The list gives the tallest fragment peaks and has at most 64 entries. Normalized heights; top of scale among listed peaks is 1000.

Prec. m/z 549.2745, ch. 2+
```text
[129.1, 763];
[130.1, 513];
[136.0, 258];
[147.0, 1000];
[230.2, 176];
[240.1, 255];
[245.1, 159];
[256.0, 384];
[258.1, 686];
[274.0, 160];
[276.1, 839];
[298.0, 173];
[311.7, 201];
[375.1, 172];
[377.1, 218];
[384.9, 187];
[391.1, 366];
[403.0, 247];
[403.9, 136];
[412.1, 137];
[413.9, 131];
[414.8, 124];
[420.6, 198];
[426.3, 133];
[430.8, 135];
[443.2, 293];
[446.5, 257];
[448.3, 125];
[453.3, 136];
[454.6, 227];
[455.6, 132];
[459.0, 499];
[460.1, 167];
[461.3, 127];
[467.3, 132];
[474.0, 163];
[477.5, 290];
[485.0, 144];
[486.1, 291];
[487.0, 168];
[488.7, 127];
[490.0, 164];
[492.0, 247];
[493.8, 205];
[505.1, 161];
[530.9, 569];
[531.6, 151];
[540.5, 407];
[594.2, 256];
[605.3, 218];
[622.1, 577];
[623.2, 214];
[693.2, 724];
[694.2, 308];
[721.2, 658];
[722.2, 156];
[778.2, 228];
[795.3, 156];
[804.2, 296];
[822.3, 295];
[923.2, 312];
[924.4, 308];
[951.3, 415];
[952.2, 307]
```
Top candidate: (ac)-KM(ox)S(ph)PLQKK
Confidence: uncertain
Also possible: KM(ox)S(ph)PLQK(ac)K - outside chance
Localization is not certain.
Observed mass: 1096.534 Da
Fragment ions under the best match: 129.1 y1-H2O, 147.0 y1, 391.1 y6^2, 485.0 b3, 540.5 precursor-H2O^2, 951.3 b7, 952.2 b7 M+1

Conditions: The sample originates from Mus musculus. Spectra were acquired on Orbitrap Fusion Lumos. Fragment tolerance: 0.5 m/z.